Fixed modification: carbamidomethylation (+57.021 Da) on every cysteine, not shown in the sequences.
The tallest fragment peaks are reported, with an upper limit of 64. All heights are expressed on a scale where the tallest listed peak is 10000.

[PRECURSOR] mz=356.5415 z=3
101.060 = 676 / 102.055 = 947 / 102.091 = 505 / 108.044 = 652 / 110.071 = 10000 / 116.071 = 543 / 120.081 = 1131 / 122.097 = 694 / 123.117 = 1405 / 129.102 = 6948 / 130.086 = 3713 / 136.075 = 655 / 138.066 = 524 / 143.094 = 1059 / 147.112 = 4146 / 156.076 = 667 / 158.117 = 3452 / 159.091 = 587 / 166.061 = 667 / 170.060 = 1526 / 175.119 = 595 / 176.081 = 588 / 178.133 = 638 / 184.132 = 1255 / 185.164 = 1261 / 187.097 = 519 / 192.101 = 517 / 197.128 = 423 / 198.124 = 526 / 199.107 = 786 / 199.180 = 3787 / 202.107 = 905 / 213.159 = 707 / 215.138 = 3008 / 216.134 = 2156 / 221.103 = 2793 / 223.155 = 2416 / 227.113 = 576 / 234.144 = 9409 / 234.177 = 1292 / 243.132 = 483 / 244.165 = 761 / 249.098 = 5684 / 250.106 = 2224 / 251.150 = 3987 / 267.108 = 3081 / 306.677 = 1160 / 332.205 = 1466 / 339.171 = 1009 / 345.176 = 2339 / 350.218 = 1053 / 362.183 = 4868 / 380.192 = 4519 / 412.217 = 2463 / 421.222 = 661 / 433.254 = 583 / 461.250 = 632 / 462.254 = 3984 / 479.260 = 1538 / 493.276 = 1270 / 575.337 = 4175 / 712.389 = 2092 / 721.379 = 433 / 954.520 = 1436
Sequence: LLEHLVESK 99%
Molecular formula: C48H82N12O15
Monoisotopic mass: 1066.6023 Da
Intensity explained: 73%
Backbone bonds with an ion: 7 of 8
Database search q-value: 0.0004
Source protein: Cub1 protein (DASC09_050310, A0AAV5QSK2)
Location: 129-137
Neutral mass: 1066.603 Da
Residues whose order the peaks leave open: V6-E7
Ions assigned: 110.071: Imm-H, 234.144: y2, 129.102: y1-H2O, 249.098: internal-EH-H2O, 362.183: internal-LEH-H2O, 380.192: internal-LEH, 575.337: y5, 147.112: y1, 251.150: internal-HL, 462.254: y4, 199.180: a2, 130.086: y1-NH3, 267.108: internal-EH, 215.138: internal-LE-CO, 412.217: y7-H2O++, 223.155: internal-HL-CO, 345.176: y3-H2O, 216.134: y2-H2O, 712.389: y6, 479.260: internal-EHLV, 954.520: y8, 493.276: b4, 185.164: internal-LV-CO, 350.218: internal-HLV, 102.055: Imm-E, 213.159: internal-LV, 421.222: y7++, 461.250: b8++, 243.132: internal-LE

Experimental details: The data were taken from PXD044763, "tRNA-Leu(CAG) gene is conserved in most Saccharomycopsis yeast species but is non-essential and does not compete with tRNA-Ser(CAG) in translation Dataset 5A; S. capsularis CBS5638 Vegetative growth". Sample origin: Saccharomycopsis capsularis. Sample conditions: strain: CBS5638; material: cells; time: 3 days (vegetative growth); medium: YPD agar. Protein digestion was performed with trypsin. Tandem mass spectra were obtained on Q Exactive. Fragment m/z values are singly charged equivalents where a charge could be assigned, and as recorded otherwise.